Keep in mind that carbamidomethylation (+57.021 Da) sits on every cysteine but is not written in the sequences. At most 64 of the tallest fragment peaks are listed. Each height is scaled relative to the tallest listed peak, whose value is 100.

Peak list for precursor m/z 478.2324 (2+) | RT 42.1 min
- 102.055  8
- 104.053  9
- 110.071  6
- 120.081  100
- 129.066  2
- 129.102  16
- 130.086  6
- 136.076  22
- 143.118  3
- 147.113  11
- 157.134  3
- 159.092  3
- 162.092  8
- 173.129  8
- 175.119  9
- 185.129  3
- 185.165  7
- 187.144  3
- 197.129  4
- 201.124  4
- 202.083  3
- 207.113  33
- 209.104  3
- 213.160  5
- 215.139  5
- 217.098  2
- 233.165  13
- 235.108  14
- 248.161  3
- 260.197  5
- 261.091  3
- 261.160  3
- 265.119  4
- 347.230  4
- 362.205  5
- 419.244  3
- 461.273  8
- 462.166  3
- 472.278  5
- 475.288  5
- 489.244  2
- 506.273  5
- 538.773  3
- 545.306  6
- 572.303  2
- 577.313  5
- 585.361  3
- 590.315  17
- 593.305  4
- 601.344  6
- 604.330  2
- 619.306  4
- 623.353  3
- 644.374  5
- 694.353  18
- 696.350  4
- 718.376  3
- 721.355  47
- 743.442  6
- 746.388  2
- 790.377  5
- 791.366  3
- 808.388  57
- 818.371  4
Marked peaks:
147.113: y1
260.197: y2
347.230: y3
461.273: y4
590.315: y5
721.355: y6
808.388: y7
235.108: b2
129.102: y1-H2O
130.086: y1-NH3
572.303: y5-H2O
790.377: y7-H2O
791.366: y7-NH3
217.098: b2-H2O
207.113: a2
173.129: SL-CO internal
201.124: SL internal
202.083: NS internal
261.091: ME internal
462.166: SMEN internal
102.055: imm E
104.053: imm M
120.081: imm F
Candidate: FSMENSLK
Est. probability: 0.99
Modifications: none
Molecular formula: C41H66N10O14S
Precursor error: +2.3 ppm
Share of listed intensity explained: 64%
Measured neutral mass: 954.450 Da
Residues the ladder does not order: none

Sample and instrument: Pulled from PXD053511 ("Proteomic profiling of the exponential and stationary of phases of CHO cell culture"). Origin (species): Cricetulus griseus. Cells treated briefly with cycloheximide, pelleted, RIPA lysis with sonication, semi-automated SP3 tryptic digestion; nano-LC C18 (50 cm PepMap) 140 min gradient, Orbitrap Eclipse positive-mode DDA with HCD, Orbitrap MS2. The sample: strain: CHO-K1GS (non-antibody producing); material: cell pellet; medium: CD FortiCHO with 4 mM L-glutamine; treatment: cycloheximide before harvest; dose: 100 µg/ml for 5 min; time: 96 h (exponential phase). Protein cleavage by trypsin. Precursors were fragmented using HCD; instrument: Orbitrap Eclipse.